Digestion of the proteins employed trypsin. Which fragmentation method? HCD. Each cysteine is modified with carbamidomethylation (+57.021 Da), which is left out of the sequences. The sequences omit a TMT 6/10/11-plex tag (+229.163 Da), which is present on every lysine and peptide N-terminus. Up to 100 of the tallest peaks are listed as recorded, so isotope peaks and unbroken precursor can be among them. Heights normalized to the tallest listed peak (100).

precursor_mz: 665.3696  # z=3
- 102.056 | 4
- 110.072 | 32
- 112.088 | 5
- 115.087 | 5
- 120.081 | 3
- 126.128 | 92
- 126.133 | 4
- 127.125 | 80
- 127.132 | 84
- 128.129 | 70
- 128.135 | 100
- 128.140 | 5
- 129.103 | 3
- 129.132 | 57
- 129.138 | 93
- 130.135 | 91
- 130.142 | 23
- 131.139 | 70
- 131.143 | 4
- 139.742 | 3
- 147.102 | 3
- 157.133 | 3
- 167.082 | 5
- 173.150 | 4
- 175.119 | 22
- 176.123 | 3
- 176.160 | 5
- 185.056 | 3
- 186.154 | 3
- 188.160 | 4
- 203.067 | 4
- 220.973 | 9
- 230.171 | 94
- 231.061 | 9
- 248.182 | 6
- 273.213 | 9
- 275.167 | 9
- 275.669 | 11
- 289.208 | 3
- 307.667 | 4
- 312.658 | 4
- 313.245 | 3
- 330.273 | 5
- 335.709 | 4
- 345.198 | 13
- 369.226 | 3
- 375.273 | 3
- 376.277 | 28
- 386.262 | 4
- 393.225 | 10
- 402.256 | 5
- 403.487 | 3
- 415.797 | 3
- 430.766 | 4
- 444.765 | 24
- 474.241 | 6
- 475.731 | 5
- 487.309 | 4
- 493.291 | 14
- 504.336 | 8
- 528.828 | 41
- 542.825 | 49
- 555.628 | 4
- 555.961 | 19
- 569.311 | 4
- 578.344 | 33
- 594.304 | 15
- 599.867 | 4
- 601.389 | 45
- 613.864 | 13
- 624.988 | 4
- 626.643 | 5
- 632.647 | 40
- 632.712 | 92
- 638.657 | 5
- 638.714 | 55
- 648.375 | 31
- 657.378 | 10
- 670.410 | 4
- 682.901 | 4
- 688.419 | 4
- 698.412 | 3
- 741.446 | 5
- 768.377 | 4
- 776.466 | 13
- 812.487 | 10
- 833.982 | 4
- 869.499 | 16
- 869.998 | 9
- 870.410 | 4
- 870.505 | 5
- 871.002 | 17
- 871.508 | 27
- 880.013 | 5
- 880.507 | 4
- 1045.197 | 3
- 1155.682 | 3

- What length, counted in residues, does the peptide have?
  The peptide is 12 residues long.

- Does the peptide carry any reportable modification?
  Yes. The peptide carries the following: phosphorylation on S9.

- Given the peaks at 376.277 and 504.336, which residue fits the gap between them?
  Difference 128.059, in line with glutamine (Q) (residue mass 128.059).

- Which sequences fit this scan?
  {"DEKGPVAAS[Phospho]PQK": "high, 99%"}

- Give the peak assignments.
  376.277 y1 +K, 504.336 y2 +Q, 601.389 y3 +P, 345.198 b1 +D, 474.241 b2 +E, 444.765 b4^2 +KG, 493.291 b5^2 +P, 542.825 b6^2 +V, 1155.682 b7 +A, 578.344 b7^2, 613.864 b8^2 +A, 487.309 y2-NH3, 670.410 y4-H3PO4, 335.709 y4-H3PO4^2, 741.446 y5-H3PO4, 812.487 y6-H3PO4, 776.466 y11-H3PO4^2, 648.375 b9-H3PO4^2, 632.712 precursor-H3PO4^3, 102.056 immonium E, 230.171 cleaved tag, 126.128 tag reporter, 126.133 tag reporter, 127.125 tag reporter, 127.132 tag reporter, 128.129 tag reporter, 128.135 tag reporter, 128.140 tag reporter, 129.132 tag reporter, 129.138 tag reporter, 130.135 tag reporter, 130.142 tag reporter, 131.139 tag reporter, 131.143 tag reporter

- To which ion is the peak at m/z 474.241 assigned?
  Ion: b2. m/z: 474.241. Corresponds to the first 2 residues (DE), charge 1+.

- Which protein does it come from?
  A-kinase anchor protein 5 (Akap5, D3YVF0), residues 14 to 25.